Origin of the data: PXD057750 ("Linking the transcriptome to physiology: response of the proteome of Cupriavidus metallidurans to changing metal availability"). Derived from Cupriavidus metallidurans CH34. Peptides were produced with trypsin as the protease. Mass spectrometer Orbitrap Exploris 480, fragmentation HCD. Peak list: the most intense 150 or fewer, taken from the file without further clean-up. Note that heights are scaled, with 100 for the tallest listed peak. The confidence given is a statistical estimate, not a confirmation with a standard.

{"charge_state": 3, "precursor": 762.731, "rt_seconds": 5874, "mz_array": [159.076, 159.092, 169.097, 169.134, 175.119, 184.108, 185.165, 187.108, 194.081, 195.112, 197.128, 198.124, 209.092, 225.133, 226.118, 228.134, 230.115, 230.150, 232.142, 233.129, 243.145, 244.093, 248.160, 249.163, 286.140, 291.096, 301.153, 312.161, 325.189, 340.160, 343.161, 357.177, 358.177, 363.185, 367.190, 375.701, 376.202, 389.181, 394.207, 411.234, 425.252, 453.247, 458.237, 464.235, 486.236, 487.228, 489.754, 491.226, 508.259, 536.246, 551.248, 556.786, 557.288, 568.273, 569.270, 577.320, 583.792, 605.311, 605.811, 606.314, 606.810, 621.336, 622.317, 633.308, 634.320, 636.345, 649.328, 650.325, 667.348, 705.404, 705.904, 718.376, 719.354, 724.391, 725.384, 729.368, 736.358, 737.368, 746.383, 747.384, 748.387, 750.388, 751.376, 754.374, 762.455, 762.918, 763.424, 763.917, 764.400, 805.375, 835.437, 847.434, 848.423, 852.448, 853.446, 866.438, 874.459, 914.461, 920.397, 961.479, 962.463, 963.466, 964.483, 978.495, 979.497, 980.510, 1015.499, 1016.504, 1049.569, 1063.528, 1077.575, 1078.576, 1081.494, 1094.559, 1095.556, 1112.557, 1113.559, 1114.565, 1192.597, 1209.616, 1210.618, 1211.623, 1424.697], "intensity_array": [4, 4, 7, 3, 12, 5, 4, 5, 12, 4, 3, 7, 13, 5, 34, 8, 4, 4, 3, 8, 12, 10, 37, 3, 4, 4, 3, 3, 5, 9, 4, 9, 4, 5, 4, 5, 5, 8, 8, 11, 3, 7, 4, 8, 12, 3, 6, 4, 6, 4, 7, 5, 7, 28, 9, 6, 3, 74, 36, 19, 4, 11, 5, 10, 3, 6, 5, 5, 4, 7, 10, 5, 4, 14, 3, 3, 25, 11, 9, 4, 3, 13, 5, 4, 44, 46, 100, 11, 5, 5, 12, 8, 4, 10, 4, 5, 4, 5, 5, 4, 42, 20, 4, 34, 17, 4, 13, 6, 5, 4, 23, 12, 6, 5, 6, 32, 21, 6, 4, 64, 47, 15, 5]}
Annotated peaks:
y2 248.160
y3 363.185
y4 464.235
y5 577.320
y6 724.391
y7 852.448
y8 1015.499
y8^2 508.259
y9 1112.557
y9^2 556.786
y10 1209.616
y10^2 605.311
b2 243.145
b4 411.234
b6 636.345
b7 750.388
b7^2 375.701
b9 978.495
b9^2 489.754
b10 1077.575
y2-H2O 230.150
y9-H2O 1094.559
y10-NH3 1192.597
b2-H2O 225.133
b2-NH3 226.118
b4-NH3 394.207
b7-NH3^2 367.190
b9-NH3 961.479
a10 1049.569
internal PA 169.097
internal VP-CO 169.134
internal PP 195.112
internal VP 197.128
internal NL 228.134
internal PQN 340.160
internal NLD 343.161
internal PPY 358.177
internal PYQ 389.181
internal PQNL 453.247
internal PPYQ 486.236
internal PQNLD 568.273
internal PAPQNL 621.336
internal PPYQF 633.308
internal PPYQFL 746.383
y2 13C 249.163
b7^2 13C 376.202
y10^2 13C 605.811
y10^2 13C2 606.314
internal PPYQFL 13C 747.384
internal PPYQFL 13C2 748.387
y7 13C 853.446
b9 13C 979.497
y8 13C 1016.504
b10 13C 1078.576
y9-H2O 13C 1095.556
y9 13C 1113.559
y9 13C2 1114.565
y10 13C 1210.618
y10 13C2 1211.623
Candidates, best first:
* NKPAPQNLDVPPYQFLTDTK (almost certain)
Bond coverage: 14 of 19 | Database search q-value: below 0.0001 | Protein: Ubiquinol-cytochrome c reductase iron-sulfur subunit (petA, Q1LIC4) | Protein positions: 175-194 | Protein's organism: Cupriavidus metallidurans | Neutral mass: 2285.171 Da